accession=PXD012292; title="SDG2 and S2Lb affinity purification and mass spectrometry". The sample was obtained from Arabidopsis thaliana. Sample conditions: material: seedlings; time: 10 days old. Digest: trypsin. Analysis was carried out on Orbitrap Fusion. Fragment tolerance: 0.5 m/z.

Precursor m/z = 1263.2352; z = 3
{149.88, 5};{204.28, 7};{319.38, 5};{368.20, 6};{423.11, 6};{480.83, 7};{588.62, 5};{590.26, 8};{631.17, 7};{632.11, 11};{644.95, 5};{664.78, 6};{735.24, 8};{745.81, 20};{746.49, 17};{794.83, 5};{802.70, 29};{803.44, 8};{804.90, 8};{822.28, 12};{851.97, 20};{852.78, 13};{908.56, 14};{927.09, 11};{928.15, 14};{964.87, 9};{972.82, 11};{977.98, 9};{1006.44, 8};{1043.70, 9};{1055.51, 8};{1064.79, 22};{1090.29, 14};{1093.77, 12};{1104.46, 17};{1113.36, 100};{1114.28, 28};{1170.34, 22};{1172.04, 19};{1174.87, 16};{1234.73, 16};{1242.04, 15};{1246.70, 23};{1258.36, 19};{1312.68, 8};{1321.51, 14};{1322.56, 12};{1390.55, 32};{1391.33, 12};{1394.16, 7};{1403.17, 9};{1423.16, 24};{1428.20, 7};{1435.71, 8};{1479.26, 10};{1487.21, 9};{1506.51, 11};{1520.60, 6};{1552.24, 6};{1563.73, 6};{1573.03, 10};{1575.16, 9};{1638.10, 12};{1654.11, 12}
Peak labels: 1113.36 y(20)²⁺, 802.70 y(14)²⁺, 1423.16 y(26)²⁺, 1170.34 y(21)²⁺, 1064.79 y(19)²⁺, 745.81 y(13)²⁺, 851.97 y(15)²⁺, 1234.73 y(22)²⁺, 908.56 y(16)²⁺, 972.82 y(17)²⁺, 1573.03 y(29)²⁺, 1043.70 b(19)²⁺, 1487.21 y(27)²⁺, 977.98 b(18)-H2O²⁺, 1055.51 y(19)-H2O²⁺, 1394.16 y(25)²⁺, 631.17 y(11)²⁺, 480.83 y(8)²⁺, 368.20 b(3)-H2O, 423.11 y(7)²⁺
Best hit: EQQEEGNEGFDGENPPSQIVINDEDGDRTVVNTR (99%)
Modifications: none
Calculated mass: 3786.6841 Da
Error: -0.1 ppm
Explained intensity: 42%
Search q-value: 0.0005
Precursor neutral mass: 3786.684 Da